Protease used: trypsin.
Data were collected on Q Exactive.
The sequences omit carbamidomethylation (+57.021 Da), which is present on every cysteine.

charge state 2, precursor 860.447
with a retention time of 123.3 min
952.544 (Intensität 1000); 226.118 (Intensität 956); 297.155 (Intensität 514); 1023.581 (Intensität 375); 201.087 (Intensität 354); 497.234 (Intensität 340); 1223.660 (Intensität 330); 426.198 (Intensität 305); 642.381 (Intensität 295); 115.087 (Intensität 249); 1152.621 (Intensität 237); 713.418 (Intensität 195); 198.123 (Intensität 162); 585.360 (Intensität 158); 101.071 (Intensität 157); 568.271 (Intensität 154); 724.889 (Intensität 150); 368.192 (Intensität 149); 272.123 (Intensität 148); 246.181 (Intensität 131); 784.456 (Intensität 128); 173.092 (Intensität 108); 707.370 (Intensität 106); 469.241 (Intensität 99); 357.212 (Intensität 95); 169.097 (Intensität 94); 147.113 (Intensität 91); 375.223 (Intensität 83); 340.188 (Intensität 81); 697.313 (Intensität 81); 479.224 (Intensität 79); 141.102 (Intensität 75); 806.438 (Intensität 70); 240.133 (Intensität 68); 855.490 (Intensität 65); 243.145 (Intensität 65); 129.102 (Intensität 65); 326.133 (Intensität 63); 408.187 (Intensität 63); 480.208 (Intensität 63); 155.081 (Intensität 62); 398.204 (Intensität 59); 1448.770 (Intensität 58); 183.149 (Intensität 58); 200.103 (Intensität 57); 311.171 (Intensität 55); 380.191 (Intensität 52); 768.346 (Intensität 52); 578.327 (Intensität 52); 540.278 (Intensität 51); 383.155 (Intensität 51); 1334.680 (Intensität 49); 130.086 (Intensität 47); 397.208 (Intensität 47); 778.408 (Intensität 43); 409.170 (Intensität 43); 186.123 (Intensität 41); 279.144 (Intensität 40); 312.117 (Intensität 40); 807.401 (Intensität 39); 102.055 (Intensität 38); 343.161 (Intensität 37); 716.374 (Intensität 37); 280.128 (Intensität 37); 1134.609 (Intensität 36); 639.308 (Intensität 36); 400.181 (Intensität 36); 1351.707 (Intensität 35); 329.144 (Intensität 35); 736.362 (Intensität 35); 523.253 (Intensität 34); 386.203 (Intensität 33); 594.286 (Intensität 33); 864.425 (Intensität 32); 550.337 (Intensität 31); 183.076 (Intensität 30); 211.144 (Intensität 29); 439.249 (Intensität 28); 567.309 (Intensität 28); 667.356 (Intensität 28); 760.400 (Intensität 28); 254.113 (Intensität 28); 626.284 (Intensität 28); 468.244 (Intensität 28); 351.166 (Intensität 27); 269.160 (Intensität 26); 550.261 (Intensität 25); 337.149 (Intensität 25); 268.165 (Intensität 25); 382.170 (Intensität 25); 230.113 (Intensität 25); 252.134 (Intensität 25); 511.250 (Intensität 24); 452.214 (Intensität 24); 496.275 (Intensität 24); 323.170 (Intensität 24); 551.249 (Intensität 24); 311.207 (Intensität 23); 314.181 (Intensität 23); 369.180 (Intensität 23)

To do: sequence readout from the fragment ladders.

Charge 2+ and m/z 860.447 put the neutral mass of the precursor at 1718.879 Da.

y ions, from the C-terminus, starting at water plus a proton (19.018):
y1 147.113: +128.095 = K
y2 246.181: +99.068 = V
y3 375.223: +129.042 = E
y5 585.360: +210.137 = a gap consistent with L/I + P
y6 642.381: +57.021 = G
y7 713.418: +71.037 = A
y8 784.456: +71.038 = A
y9 855.490: +71.034 = A
y10 952.544: +97.054 = P
y11 1023.581: +71.037 = A
y12 1152.621: +129.040 = E
y13 1223.660: +71.039 = A
y14 1351.707: +128.047 = Q
y15 1448.770: +97.063 = P
From the last y ion to the whole peptide (MH+): 271.12 = a gap consistent with D + R

Start at 1.007 (a proton) and follow the b series from the N-terminus:
b2 201.087: +200.080 = a gap consistent with A + E
b3 272.123: +71.036 = A
b4 369.180: +97.057 = P
b5 497.234: +128.054 = Q
b6 568.271: +71.037 = A
b7 697.313: +129.042 = E
b8 768.346: +71.033 = A

From these steps alone: <gap 200.080>APQAEAPAAAG<gap 210.137>EVK.

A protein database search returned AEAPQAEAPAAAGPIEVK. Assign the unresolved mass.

200.080: AE, 200.080 by calculation
210.137: PI, 210.137 by calculation
Calculated mass 1718.884 Da; observed 1718.879 Da.

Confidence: 0.99
Ion assignments: 101.071 (imm. Q), 102.055 (imm. E), 129.102 (y1-H2O), 130.086 (y1-NH3), 141.102 (int AP-CO), 147.113 (y1), 155.081 (int GP), 169.097 (int AP), 173.092 (a2), 183.076 (b2-H2O), 183.149 (int PI-CO), 198.123 (int PQ-CO), 200.103 (int QA), 201.087 (b2), 211.144 (int PI), 226.118 (int PQ), 240.133 (int APA), 246.181 (y2), 254.113 (b3-H2O), 268.165 (int GPI), 272.123 (b3), 297.155 (int APQ), 311.171 (int APAA), 329.144 (int QAE), 340.188 (int PIE), 351.166 (b4-H2O), 357.212 (y3-H2O), 368.192 (int APQA), 369.180 (b4), 375.223 (y3), 397.208 (int GPIE), 400.181 (int QAEA), 426.198 (int EAPQ), 469.241 (a5), 479.224 (b5-H2O), 480.208 (b5-NH3), 497.234 (b5), 540.278 (a6), 550.261 (b6-H2O), 551.249 (b6-NH3), 568.271 (b6), 585.360 (y5), 594.286 (int PQAEAP), 642.381 (y6), 667.356 (y14-H2O++), 697.313 (b7), 713.418 (y7), 716.374 (y15-NH3++), 724.889 (y15++), 760.400 (y16++), 768.346 (b8), 784.456 (y8), 855.490 (y9), 952.544 (y10), 1023.581 (y11), 1134.609 (y12-H2O), 1152.621 (y12), 1223.660 (y13), 1334.680 (y14-NH3), 1351.707 (y14), 1448.770 (y15)